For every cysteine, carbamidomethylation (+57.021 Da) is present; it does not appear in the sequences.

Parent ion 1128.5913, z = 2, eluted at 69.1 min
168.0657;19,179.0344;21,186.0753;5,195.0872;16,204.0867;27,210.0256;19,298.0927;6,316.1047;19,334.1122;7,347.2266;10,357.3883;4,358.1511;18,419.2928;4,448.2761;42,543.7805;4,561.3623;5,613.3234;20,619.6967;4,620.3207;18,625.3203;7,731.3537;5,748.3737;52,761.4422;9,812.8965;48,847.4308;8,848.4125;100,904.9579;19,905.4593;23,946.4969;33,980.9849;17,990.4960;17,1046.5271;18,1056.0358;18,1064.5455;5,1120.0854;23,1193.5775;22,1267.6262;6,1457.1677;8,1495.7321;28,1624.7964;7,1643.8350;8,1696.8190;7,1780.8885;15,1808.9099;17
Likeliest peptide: GHYVRPHVGTYLDEAITSIK
Assignment confidence: very high
Close rivals: -
Molecular formula: C102H158N28O30
Calculated monoisotopic mass: 2255.1699 Da
Cleavages seen: 11 of 19
Observed mass: 2255.168 Da
Termini: one end was not made by the enzyme
Residues whose order the peaks leave open: G1-H2, V4-R5, P6-H7, G9-Y11, L12-D13, S18-K20
Fragment assignments:
347.2266: y3
448.2761: y4
561.3623: y5
761.4422: y7
195.0872: b2
358.1511: b3
613.3234: b5
847.4308: b7
946.4969: b8
1267.6262: b11
1495.7321: b13
748.3737: b13^2
1624.7964: b14
812.8965: b14^2
848.4125: b15^2
1808.9099: b16
904.9579: b16^2
543.7805: b10-H2O^2
625.3203: b11-H2O^2
990.4960: b18-NH3^2
1046.5271: b19-H2O^2
1120.0854: parent-NH3^2
905.4593: b16^2+i

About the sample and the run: Species of origin: Salmo salar. Recorded for this sample: material: blood plasma. Digestion of the proteins employed trypsin. Run on Q Exactive.